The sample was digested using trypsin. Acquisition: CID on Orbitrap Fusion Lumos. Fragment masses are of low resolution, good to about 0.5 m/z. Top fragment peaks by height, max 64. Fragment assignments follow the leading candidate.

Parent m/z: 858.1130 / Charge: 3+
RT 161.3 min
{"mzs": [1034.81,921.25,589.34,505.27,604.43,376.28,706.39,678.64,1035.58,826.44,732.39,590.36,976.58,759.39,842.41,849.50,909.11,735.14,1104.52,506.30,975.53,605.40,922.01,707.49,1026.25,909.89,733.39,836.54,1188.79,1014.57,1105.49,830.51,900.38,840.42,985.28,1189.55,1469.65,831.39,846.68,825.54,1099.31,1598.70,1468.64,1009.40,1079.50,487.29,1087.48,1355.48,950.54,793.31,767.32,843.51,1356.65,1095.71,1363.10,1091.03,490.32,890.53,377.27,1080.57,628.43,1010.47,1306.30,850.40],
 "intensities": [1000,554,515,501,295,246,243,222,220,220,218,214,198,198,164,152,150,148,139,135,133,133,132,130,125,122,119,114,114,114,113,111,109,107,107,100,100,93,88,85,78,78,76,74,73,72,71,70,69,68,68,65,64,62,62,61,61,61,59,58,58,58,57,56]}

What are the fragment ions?
  376.28 y1
  505.27 y2
  604.43 y3
  732.39 y4
  975.53 y6
  1104.52 y7
  490.32 b2
  589.34 b3
  849.50 b5
  950.54 b6
  1079.50 b7
  678.64 b9²⁺
  1468.64 b10
  735.14 b10²⁺
  921.25 b13²⁺
  985.28 b14²⁺
  1034.81 b15²⁺
  1099.31 b16²⁺
  487.29 y2-H2O
  1087.48 y7-NH3
  377.27 y1 13C
  506.30 y2 13C
  590.36 b3 13C
  605.40 y3 13C
  733.39 y4 13C
  850.40 b5 13C
  1080.57 b7 13C
  1105.49 y7 13C

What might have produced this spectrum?
(+229.16)-LFVPYTEM(+15.99)EIENEQVEK(+229.16)
How sure: 0.99

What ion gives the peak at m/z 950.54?
The ion at m/z 950.54 is b6, corresponding to the first 6 residues (LFVPYT), charge 1+.

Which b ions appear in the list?
b2, b3, b5, b6, b7, b9, b10, b13, b14, b15 and b16.